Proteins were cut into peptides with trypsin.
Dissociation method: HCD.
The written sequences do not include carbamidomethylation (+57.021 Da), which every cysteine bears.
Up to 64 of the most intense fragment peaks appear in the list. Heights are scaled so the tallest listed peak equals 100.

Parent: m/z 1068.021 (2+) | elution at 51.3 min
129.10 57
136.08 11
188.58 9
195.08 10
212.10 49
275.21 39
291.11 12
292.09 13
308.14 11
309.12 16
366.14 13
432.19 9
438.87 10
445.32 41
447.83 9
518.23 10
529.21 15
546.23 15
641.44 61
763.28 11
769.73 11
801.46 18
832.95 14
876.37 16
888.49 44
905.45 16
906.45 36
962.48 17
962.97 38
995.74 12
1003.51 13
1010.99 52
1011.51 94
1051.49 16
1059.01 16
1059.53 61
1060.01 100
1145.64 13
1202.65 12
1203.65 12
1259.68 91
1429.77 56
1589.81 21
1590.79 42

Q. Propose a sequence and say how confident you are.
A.
1) NPNGYCGLGGTGVSCPVGIKK | 0.99

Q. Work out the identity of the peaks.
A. 275.21 is y2, 445.32 is y4, 641.44 is y6, 801.46 is y7, 888.49 is y8, 1145.64 is y11, 1202.65 is y12, 1259.68 is y13, 1429.77 is y15, 1589.81 is y16, 905.45 is y18++, 962.48 is y19++, 1010.99 is y20++, 212.10 is b2, 546.23 is b5, 763.28 is b7, 876.37 is b8, 129.10 is y1-H2O, 195.08 is b2-NH3, 308.14 is b3-H2O, 309.12 is b3-NH3, 366.14 is b4-NH3, 529.21 is b5-NH3, 518.23 is a5, 1059.01 is p-H2O++, 1059.53 is p-NH3++, 432.19 is internal PNGY, 136.08 is immonium Y, 1203.65 is y12 iso1